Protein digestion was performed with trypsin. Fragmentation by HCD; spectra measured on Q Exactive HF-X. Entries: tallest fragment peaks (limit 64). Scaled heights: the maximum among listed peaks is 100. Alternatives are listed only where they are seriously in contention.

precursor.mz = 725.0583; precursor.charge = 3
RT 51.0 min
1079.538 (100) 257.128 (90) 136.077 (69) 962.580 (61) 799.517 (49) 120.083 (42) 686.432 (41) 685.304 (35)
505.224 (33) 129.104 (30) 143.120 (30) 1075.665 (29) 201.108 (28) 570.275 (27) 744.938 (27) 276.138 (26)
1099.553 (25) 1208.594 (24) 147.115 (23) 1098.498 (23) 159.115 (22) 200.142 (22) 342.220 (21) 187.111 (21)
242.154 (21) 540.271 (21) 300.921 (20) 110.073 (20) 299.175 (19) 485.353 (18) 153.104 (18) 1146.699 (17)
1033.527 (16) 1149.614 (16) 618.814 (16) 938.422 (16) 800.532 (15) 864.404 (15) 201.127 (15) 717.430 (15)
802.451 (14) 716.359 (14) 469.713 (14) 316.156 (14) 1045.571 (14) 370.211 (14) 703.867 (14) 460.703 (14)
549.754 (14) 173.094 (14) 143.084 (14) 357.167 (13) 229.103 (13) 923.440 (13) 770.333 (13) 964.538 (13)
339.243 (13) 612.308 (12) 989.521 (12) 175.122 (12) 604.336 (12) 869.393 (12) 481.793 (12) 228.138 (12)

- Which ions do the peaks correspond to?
  - 136.08: immonium Y
- 962.58: y8
- 799.52: y7
- 686.43: y6
- 685.30: b6
- 129.10: y1-H2O
- 1075.67: y9
- 201.11: a2
- 570.28: b5
- 744.94: y14++
- 147.12: y1
- 1098.50: b11
- 485.35: y4
- 1146.70: y10
- 938.42: b9-H2O
- 802.45: y15++
- 357.17: b3
- 229.10: b2
- 964.54: y18-NH3++
- 339.24: internal PLK
- 869.39: b8
- 481.79: y8++

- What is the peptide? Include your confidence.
  #1 PMQNVDPSSAALYISNPLKK (99%)